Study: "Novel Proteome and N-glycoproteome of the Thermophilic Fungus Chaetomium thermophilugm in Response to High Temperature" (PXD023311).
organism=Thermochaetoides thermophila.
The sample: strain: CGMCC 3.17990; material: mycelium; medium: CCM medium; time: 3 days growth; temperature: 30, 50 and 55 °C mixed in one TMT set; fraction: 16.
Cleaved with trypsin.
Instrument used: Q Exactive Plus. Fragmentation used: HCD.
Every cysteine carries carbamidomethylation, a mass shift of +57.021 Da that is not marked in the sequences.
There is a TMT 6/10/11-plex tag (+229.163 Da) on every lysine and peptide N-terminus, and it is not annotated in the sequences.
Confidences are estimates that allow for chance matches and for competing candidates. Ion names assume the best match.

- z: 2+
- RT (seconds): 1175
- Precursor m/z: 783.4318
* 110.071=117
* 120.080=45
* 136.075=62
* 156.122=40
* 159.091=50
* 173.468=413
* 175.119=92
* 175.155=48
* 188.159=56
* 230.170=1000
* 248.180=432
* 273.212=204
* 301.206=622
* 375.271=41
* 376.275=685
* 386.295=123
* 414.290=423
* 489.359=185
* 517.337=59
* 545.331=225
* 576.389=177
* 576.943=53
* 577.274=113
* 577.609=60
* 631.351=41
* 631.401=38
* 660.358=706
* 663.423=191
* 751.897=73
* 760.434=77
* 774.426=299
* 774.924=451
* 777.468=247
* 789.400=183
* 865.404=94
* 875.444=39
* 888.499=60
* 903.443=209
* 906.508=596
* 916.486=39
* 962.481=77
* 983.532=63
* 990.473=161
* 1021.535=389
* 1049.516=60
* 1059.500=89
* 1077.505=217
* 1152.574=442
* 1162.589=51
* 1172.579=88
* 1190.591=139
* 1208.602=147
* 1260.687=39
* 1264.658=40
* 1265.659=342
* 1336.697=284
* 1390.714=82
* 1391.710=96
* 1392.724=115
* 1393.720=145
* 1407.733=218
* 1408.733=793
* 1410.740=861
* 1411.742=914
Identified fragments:
376.275  y1 +K
489.359  y2 +L
576.389  y3 +S
663.423  y4 +S
777.468  y5 +N
906.508  y6 +E
1021.535  y7 +D
1152.574  y8 +M
1265.659  y9 +L
301.206  b1 +A
414.290  b2 +L
545.331  b3 +M
660.358  b4 +D
789.400  b5 +E
903.443  b6 +N
990.473  b7 +S
1077.505  b8 +S
1190.591  b9 +L
760.434  y5-NH3
888.499  y6-H2O
1059.500  b8-H2O
1172.579  b9-H2O
273.212  a1
386.295  a2
517.337  a3
875.444  a6
962.481  a7
1049.516  a8
1162.589  a9
774.426  parent-H2O 2+
774.924  parent-NH3 2+
230.170  whole tag
Proposed sequence: ALMDENSSLK
P(correct): 0.99
Alternatives: -
Chemical formula: C61[13C]8H118N14[15N]2O22S
Calculated monoisotopic mass: 1564.8536 Da
Error: -2.9 ppm
Explained intensity: 61%
Cleavages seen: 9 of 9
Protein: E3 ubiquitin protein ligase (CTHT_0025710, G0S619)
Organism: Chaetomium thermophilum
Observed mass: 1564.849 Da